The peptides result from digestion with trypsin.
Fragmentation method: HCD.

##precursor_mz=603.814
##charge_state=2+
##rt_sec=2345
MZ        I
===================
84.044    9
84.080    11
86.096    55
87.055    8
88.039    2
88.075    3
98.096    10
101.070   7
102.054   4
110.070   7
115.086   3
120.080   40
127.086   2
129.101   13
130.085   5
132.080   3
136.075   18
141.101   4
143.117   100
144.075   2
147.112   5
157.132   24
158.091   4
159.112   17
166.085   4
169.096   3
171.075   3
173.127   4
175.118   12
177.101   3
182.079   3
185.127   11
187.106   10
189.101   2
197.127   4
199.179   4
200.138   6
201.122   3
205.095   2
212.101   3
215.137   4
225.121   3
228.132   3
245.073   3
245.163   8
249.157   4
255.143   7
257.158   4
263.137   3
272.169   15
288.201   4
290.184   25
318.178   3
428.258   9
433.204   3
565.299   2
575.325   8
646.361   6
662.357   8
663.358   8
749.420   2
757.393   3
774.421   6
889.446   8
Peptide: [Carbamidomethyl]-LFDQAFGVPR
Confidence: moderate, 75%
Peak labels:
175.118 y(1) +R
272.169 y(2) +P
428.258 y(4) +GV
575.325 y(5) +F
646.361 y(6) +A
774.421 y(7) +Q
889.446 y(8) +D
318.178 b(2) +[Carbamidomethyl]-LF
433.204 b(3) +D
158.091 y(1)-NH3
255.143 y(2)-NH3
757.393 y(7)-NH3
143.117 a(1)
290.184 a(2)
177.101 int FG-CO
197.127 int VP
205.095 int FG
84.044 Q-NH3 immonium
86.096 L/I immonium
88.039 D immonium
101.070 Q immonium
120.080 F immonium